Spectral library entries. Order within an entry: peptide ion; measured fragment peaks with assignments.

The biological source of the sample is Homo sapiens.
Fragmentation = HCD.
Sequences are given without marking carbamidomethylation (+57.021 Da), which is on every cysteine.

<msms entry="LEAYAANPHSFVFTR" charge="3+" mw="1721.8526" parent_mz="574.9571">
<x>120.081 129.102 136.075 143.081 175.119 186.087 197.128 200.138 201.086 201.123 207.111 215.138 219.149 235.108 243.113 243.133 247.143 257.123 276.166 287.102 306.144 314.170 346.138 375.166 377.180 403.157 417.176 420.186 423.233 438.228 446.201 447.234 452.227 486.755 491.225 495.760 522.303 544.269 552.782 584.351 588.300 623.818 669.369 679.355 696.835 697.447 705.348 732.358 732.855 738.391 740.866 741.368 756.401 796.384 805.388 810.518 893.460 903.473 904.464 972.496 990.512 1104.557 1175.592 1246.628</x>
<intensity>8 5 26 4 11 7 7 7 4 4 22 95 8 30 4 85 5 8 4 6 32 17 5 6 7 4 5 6 9 6 7 26 6 12 6 37 7 4 6 4 16 31 15 9 8 4 17 8 11 4 26 27 48 5 6 6 17 5 4 4 100 21 12 7</intensity>
<ion>"Imm-F" "" "Imm-Y" "AA internal" "y1" "AN internal" "" "" "EA internal" "" "AY-CO internal" "a2" "FV-CO internal" "AY internal" "" "b2" "FV internal" "AAN internal" "y2" "" "AYA internal" "b3" "" "" "AYAA internal" "" "" "YAAN internal" "y3" "y7-H2O++" "" "y7++" "" "y8-H2O++" "" "y8++" "y4" "y9-NH3++" "y9++" "" "y10++" "y11++" "y5" "" "y12-NH3++" "" "y12++" "y13-NH3++" "y13-NH3++ 13C" "y6-H2O" "y13++" "y13++ 13C" "y6" "y14-H2O++" "y14++" "" "y7" "" "" "y8-H2O" "y8" "y9" "y10" "y11"</ion>
</msms>
Probability correct: 99%